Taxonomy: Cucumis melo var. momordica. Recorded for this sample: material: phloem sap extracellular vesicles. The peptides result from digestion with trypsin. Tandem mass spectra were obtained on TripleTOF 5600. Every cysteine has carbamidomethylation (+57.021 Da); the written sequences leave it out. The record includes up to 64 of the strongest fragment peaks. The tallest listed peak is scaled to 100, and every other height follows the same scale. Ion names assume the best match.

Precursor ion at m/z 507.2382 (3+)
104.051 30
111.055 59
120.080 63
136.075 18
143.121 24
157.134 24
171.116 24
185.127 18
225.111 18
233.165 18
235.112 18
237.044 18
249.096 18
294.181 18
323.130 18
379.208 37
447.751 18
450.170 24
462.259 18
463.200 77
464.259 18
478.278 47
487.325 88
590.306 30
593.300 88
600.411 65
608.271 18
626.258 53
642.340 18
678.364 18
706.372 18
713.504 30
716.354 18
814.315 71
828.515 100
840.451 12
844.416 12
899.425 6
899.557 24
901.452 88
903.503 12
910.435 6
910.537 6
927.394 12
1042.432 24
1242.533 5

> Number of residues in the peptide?
Its length is 13 residues.

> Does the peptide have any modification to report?
Yes. The peptide carries the following: cyclisation to pyroglutamate on the N-terminus.

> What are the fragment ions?
mz,ion
379.208,y_3 +FGR
478.278,y_4 +V
593.300,y_5 +D
249.096,b_2 +(pyro)-QH
463.200,b_4 +DV
626.258,b_5 +Y
814.315,b_7 +MG
927.394,b_8 +I
1042.432,b_9 +D
104.051,M immonium
120.080,F immonium
136.075,Y immonium

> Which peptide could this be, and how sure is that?
1. (pyro)-QHDVYMGIDVFGR: 99%

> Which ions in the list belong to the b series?
b2, b4, b5, b7, b8 and b9.

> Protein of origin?
mannosyl-glycoprotein endo-beta-N-acetylglucosaminidase (E5676_scaffold529G00270, A0A5A7SX49), residues 265 to 277.